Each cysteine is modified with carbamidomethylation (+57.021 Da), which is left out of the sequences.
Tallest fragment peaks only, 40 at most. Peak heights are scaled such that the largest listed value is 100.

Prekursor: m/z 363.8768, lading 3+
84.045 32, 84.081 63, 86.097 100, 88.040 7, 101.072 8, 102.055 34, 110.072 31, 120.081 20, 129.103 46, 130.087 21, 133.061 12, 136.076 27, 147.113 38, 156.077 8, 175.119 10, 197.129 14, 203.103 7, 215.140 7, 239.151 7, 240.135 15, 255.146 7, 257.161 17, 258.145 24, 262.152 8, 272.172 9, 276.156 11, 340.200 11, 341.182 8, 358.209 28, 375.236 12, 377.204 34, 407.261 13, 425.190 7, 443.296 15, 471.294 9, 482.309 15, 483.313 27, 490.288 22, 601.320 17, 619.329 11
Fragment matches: 147.113 = y1 +K, 276.156 = y2 +E, 377.204 = y3 +T, 490.288 = y4 +L, 619.329 = y5 +E, 257.161 = b2 +KQ, 358.209 = b3 +T, 471.294 = b4 +I, 129.103 = y1-H2O, 130.087 = y1-NH3, 258.145 = y2-H2O, 601.320 = y5-H2O, 239.151 = b2-H2O, 240.135 = b2-NH3, 120.081 = b2-H2O 2+, 340.200 = b3-H2O, 341.182 = b3-NH3, 443.296 = a4, 197.129 = internal TI-H2O, 215.140 = internal TI, 84.045 = imm(E-H2O), 84.081 = imm(K-NH3), 86.097 = imm(L/I), 101.072 = imm(Q), 102.055 = imm(E)
Ranking:
#1 KQTIELTEK, probability 99%
Monoisotopic mass: 1088.6077 Da
Matched intensity: 75%
Backbone bonds with an ion: 7 of 8
From protein: Efflux ABC transporter, permease protein (FUT82_12180, A0A0B7GW77)

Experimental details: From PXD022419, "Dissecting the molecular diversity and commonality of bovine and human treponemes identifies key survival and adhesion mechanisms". Sample details: organism: Treponema phagedenis; material: cell pellet. The protein sample was treated with trypsin for digestion. Data acquired on Q Exactive.